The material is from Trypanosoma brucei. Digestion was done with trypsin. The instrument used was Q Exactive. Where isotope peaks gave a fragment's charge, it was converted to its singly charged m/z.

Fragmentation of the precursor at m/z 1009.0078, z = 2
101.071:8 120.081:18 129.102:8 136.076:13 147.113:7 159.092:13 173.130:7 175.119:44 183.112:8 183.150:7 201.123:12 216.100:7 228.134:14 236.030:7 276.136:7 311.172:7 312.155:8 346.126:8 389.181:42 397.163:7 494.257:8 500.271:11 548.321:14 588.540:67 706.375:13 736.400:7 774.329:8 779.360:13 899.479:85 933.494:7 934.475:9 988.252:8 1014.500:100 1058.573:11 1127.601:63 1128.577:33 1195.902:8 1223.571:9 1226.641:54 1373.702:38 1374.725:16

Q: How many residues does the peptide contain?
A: A total of 17 residues.

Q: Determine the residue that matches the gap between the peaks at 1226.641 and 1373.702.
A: The peaks are 147.061 apart, matching phenylalanine (F) with residue mass 147.068.

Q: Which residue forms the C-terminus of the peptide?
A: Arginine (R).

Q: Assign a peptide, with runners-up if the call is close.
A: LSEENAFVIN(deam)GFFPYIR
Match confidence: 99%

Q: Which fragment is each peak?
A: 120.081: immonium F; 136.076: immonium Y; 173.130: a2; 175.119: y1; 183.112: b2-H2O; 201.123: b2; 312.155: b3-H2O; 346.126: internal-SEE; 548.321: y4; 774.329: b7-NH3; 899.479: y7; 1014.500: y8; 1127.601: y9; 1226.641: y10; 1373.702: y11

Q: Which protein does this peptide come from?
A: Nucleoside-diphosphate kinase (Tb10.6k15.3460, Q38AP0), residues 473 to 489.

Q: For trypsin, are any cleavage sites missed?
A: No missed sites.

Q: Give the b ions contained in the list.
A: b2.

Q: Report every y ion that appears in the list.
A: y1, y4, y7, y8, y9, y10 and y11.